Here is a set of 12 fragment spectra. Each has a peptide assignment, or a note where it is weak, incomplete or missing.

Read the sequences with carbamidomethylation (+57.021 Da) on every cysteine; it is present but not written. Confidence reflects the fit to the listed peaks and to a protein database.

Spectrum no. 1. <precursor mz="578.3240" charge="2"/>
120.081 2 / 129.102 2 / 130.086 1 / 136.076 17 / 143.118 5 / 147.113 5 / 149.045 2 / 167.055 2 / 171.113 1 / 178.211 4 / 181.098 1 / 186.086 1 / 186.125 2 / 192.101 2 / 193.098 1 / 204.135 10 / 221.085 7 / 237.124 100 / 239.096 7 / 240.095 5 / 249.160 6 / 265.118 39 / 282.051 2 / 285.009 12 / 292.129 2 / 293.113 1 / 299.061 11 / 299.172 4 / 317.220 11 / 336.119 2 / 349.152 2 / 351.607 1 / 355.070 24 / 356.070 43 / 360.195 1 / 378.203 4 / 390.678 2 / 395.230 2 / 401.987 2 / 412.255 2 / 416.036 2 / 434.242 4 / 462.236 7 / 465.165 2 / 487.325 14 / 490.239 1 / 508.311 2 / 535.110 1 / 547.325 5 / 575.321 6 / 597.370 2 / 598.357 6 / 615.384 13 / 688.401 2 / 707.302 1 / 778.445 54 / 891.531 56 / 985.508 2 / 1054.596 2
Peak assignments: y1-H2O 129.102, y1-NH3 130.086, immonium Y 136.076, int. GL-CO 143.118, y1 147.113, int. GL 171.113, int. QG 186.086, y2-H2O 186.125, y2 204.135, a2 237.124, b2 265.118, int. YQ 292.129, int. QGL 299.172, y3 317.220, int. YQG 349.152, b3-H2O 360.195, b3 378.203, int. QGLI 412.255, int. LYQG 462.236, y5 487.325, y6-NH3 598.357, y6 615.384, y7 778.445, y8 891.531, y9 1054.596
Call: TYLYQGLIGK (prob. 0.99)

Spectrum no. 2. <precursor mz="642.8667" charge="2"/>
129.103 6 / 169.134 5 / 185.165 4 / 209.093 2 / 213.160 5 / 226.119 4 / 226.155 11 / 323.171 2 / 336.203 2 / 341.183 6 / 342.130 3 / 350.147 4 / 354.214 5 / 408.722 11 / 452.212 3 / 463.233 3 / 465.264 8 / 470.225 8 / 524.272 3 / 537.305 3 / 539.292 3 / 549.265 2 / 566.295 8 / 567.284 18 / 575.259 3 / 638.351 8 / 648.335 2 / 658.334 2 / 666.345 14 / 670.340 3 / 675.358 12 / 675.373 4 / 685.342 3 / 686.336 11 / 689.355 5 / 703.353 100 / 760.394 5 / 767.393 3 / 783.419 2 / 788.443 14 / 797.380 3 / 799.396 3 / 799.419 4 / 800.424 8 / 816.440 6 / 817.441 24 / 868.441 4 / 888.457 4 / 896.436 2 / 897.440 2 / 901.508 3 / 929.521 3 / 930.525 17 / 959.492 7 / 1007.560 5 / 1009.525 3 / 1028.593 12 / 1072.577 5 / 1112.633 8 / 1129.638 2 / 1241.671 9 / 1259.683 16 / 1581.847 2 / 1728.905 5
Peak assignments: a2 185.165, b2 213.160, y6 689.355, y7 760.394, y8 888.457, y9 959.492, y10 1072.577
Call: VLLAQAASEINR (prob. 0.90)

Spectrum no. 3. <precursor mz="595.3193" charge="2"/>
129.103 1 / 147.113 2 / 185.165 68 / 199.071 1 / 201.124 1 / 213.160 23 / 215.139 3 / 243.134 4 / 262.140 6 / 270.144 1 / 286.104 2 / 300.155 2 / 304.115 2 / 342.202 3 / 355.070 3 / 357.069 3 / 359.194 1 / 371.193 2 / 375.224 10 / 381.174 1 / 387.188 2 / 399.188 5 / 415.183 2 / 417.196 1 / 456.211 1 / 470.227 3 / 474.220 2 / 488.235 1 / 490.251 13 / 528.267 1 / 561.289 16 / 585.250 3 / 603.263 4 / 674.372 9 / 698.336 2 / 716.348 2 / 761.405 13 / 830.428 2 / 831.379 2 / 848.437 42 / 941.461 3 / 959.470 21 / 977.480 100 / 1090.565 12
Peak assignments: y1-H2O 129.103, y1 147.113, a2 185.165, int. SL 201.124, b2 213.160, int. IE-CO 215.139, int. IE 243.134, y2 262.140, int. ESS-H2O 286.104, int. LAD 300.155, int. ESS 304.115, b3 342.202, int. SSLA 359.194, y3 375.224, int. SLAD 387.188, int. ADLD 415.183, int. IESS 417.196, y4 490.251, y5 561.289, y6 674.372, y7 761.405, y8-H2O 830.428, y8 848.437, y9-H2O 959.470, y9 977.480, y10 1090.565
Call: VIESSLADLDK (prob. 0.99)

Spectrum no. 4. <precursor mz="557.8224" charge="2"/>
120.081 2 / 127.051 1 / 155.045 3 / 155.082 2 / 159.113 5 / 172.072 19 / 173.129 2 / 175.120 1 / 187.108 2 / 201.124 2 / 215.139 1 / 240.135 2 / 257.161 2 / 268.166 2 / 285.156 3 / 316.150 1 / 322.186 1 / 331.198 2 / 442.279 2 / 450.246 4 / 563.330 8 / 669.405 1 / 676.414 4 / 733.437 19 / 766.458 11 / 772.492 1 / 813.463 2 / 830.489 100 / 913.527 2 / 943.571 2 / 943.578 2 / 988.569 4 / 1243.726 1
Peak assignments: immonium F 120.081, b2-NH3 155.045, int. PG 155.082, b2 172.072, y1 175.120, a3 257.161, int. LPG 268.166, b3 285.156, y2 322.186, y3 450.246, y4 563.330, y5 676.414, y6 733.437, y7-NH3 813.463, y7 830.489, y8 943.571
Call: GNLPGLLQFR (prob. 0.99)

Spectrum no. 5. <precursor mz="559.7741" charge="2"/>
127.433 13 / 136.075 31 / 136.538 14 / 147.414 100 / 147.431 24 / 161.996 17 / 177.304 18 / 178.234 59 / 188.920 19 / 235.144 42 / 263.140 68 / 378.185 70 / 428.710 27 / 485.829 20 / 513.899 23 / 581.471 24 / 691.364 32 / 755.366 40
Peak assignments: immonium Y 136.075, a2 235.144, b2 263.140, y7²⁺ 378.185, y8²⁺ 428.710, y7-CH4SO 691.364, y7 755.366
Call: YVTPM[Oxidation]AGHAR (prob. 0.60)

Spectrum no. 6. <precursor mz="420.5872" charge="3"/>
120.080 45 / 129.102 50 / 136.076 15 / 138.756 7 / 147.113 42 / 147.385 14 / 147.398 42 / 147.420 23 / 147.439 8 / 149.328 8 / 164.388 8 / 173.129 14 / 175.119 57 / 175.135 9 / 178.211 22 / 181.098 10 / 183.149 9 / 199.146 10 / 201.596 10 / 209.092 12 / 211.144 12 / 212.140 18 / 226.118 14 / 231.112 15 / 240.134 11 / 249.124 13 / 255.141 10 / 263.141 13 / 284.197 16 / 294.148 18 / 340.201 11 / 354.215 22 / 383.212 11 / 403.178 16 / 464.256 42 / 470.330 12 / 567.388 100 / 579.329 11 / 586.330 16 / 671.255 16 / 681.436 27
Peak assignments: b2-H2O²⁺ 120.080, y1-H2O 129.102, y1 147.113, b2-NH3 240.134, y5²⁺ 284.197, b3 354.215, y4 470.330, y5 567.388, b5 579.329, y6 681.436
Call: KQPPQNPPLLK (prob. 0.99)

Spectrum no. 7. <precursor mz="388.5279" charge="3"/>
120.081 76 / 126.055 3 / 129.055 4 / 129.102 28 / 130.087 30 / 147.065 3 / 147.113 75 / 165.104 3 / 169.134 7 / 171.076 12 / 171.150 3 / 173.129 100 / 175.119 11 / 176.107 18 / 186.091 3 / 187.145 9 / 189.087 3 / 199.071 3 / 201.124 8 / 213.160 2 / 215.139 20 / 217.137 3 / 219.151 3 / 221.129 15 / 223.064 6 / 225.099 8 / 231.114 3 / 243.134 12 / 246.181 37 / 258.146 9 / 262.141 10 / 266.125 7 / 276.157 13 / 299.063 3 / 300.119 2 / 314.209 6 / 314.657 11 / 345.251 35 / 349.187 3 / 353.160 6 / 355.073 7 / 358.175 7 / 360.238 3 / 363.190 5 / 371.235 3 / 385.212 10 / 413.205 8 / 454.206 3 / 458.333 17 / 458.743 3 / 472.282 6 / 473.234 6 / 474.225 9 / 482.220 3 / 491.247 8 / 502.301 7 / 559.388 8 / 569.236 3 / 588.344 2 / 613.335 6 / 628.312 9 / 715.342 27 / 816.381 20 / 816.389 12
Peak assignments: immonium F 120.081, y1-H2O 129.102, y1-NH3 130.087, y1 147.113, int. TS-H2O 171.076, a2 173.129, int. TS 189.087, b2 201.124, int. SH 225.099, y2 262.141, int. HQ 266.125, y5²⁺ 314.657, int. SHQ 353.160, y6²⁺ 358.175, y3 363.190, int. TSHQ 454.206, y4-H2O 473.234, y4-NH3 474.225, y4 491.247, y5 628.312, y6 715.342, y7 816.381
Call: SLFTSHQTDK (prob. 0.99)

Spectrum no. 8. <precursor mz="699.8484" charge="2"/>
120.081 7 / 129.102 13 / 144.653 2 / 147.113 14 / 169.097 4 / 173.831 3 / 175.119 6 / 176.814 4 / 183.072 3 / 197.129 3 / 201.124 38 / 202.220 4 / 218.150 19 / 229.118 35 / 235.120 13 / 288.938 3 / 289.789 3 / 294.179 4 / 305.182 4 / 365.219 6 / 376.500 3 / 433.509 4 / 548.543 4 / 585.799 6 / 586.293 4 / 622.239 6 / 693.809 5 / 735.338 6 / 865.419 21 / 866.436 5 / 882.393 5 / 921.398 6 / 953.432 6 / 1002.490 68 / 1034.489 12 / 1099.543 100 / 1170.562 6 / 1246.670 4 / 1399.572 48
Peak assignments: immonium F 120.081, y1-H2O 129.102, y1 147.113, int. AP 169.097, a2 201.124, y2 218.150, b2 229.118, int. PH 235.120, y3 365.219, y10²⁺ 585.799, y7 865.419, b8 921.398, y8 1002.490, b9 1034.489, y9 1099.543
Call: DIAPHEEELFAK (prob. 0.99)

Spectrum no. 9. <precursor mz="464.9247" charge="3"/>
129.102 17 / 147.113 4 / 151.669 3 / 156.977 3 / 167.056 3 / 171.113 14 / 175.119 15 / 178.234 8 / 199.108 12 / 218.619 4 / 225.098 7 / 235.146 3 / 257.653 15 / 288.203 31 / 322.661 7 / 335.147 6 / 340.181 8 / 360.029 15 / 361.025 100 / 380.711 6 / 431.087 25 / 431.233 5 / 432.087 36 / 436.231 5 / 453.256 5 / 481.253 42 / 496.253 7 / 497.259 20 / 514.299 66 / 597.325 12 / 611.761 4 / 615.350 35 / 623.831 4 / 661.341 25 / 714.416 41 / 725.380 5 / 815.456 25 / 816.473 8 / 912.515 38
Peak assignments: int. PT-CO 171.113, y1 175.119, int. PT 199.108, int. SH 225.098, y4²⁺ 257.653, y2 288.203, b6²⁺ 340.181, b7-H2O²⁺ 380.711, b8-H2O²⁺ 431.233, a4 453.256, b4 481.253, y4 514.299, y5 615.350, y11-H2O²⁺ 623.831, b6-H2O 661.341, y6 714.416, y7 815.456, y8 912.515
Call: KQSHPTVTPEIR (prob. 0.99)

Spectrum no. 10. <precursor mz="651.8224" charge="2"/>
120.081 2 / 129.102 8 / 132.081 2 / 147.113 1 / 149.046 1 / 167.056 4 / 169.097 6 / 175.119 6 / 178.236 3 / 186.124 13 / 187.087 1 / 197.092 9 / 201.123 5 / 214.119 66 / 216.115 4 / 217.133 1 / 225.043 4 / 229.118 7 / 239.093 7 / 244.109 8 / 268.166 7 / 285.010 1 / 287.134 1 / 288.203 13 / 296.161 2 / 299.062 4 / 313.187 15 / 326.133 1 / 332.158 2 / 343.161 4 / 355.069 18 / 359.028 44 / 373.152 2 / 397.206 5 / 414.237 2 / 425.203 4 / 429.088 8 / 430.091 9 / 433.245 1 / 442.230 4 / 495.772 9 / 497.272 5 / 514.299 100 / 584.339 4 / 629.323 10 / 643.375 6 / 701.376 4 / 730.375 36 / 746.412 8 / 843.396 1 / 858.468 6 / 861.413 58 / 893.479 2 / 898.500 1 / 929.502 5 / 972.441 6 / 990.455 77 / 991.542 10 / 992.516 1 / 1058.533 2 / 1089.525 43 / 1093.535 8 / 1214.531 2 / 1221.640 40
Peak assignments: y1 175.119, a2 186.124, b2-NH3 197.092, int. VE-CO 201.123, b2 214.119, int. VE 229.118, y2 288.203, b3-NH3 296.161, b3 313.187, int. NVE 343.161, a4 414.237, b4-NH3 425.203, b4 442.230, y4-NH3 497.272, y4 514.299, y5 629.323, y6 730.375, y7-H2O 843.396, y7 861.413, y8-H2O 972.441, y8 990.455, y9 1089.525
Call: VNVEMTDPEIR (prob. 0.99)

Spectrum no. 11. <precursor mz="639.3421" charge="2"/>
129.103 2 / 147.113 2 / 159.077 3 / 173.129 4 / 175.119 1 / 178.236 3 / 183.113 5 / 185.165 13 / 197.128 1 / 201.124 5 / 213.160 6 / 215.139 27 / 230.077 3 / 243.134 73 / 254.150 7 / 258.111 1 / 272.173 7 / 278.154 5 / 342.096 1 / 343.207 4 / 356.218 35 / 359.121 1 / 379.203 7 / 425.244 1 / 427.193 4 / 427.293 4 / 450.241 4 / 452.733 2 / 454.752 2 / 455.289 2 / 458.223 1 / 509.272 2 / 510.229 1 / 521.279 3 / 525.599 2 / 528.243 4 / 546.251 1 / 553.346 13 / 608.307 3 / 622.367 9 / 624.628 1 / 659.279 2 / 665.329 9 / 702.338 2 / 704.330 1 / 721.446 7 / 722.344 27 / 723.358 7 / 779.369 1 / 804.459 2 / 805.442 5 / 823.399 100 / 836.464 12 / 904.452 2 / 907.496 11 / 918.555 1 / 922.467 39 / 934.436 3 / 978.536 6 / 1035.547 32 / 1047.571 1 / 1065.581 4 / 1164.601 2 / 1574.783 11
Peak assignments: y1-H2O 129.103, y1 147.113, int. TG 159.077, int. VT-CO 173.129, int. VT-H2O 183.113, int. LV-CO 185.165, int. VT 201.124, int. LV 213.160, a2 215.139, b2 243.134, y2 278.154, b3 356.218, y3 379.203, a4 427.293, y4 450.241, y10-H2O²⁺ 452.733, b4 455.289, y11-H2O²⁺ 509.272, y5 521.279, y6 608.307, y7 665.329, y8-H2O 704.330, y8 722.344, y9 823.399, y10-H2O 904.452, y10 922.467, y11 1035.547, y12 1164.601
Call: LELVTGGSAATMK (prob. 0.99)

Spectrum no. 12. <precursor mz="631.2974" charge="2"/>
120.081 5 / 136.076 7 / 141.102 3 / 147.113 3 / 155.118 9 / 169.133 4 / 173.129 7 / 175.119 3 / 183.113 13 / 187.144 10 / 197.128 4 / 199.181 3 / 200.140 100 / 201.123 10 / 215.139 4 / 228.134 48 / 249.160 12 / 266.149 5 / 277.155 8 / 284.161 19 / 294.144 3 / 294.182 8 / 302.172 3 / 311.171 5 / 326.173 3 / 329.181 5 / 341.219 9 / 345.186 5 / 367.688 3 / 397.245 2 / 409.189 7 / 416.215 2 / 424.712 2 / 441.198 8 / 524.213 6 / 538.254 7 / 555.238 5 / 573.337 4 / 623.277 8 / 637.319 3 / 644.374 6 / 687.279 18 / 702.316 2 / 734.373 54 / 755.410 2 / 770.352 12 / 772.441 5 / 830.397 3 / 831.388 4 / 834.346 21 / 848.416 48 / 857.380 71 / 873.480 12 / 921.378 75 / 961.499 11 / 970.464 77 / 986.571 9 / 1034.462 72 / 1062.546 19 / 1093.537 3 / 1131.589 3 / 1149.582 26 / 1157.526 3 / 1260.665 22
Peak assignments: immonium F 120.081, immonium Y 136.076, y1 175.119, a2 200.140, b2 228.134, b3 341.219, y3-CH4SO 345.186, y3 409.189, y4 524.213, y5-CH4SO 623.277, y5 687.279, y6-CH4SO 770.352, y6 834.346, y7-CH4SO 857.380, y7 921.378, y8-CH4SO 970.464, y8 1034.462
Call: NIISFYDM[Oxidation]SR (prob. 0.99)

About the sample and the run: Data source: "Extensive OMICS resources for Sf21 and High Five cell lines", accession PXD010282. The study covers Spodoptera frugiperda and Trichoplusia ni. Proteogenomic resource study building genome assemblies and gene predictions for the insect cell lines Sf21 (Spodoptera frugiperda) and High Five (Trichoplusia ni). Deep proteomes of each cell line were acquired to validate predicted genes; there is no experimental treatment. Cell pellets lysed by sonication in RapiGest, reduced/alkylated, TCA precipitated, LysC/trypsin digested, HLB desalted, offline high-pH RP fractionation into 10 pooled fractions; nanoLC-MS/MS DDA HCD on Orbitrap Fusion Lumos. Digestion: trypsin. Where isotope peaks gave a fragment's charge, it was converted to its singly charged m/z.